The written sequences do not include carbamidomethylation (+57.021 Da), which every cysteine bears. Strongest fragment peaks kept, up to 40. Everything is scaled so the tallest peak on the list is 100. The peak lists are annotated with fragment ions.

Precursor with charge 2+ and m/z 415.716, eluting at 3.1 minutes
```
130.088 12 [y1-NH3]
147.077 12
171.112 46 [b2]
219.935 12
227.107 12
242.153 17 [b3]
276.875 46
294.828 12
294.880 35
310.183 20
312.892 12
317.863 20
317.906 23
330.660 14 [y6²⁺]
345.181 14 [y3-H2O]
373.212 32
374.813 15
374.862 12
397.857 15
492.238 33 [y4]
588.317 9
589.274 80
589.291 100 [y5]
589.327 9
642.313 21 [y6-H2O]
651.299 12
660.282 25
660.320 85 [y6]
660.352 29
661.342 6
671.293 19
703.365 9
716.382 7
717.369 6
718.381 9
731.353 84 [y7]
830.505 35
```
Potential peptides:
1. VAAPEESK 0.98
Modifications: none | Chemical formula: C35H59N9O14 | Bonds covered: 4 of 7 | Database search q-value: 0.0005 | Source protein: Flagellar protein FlaG (YA0595_01450, A0AAW4DTP6) | Position in protein: 39-46 | Residues the ladder does not order: E5-K8

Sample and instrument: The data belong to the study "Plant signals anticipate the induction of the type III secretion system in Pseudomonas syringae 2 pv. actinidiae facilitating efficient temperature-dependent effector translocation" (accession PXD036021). In terms of species, the sample is from Pseudomonas syringae. The sample: material: culture supernatant (secretome); medium: hrp-inducing minimal medium (HIM). Enzyme: trypsin. For these measurements the instrument was TripleTOF 5600.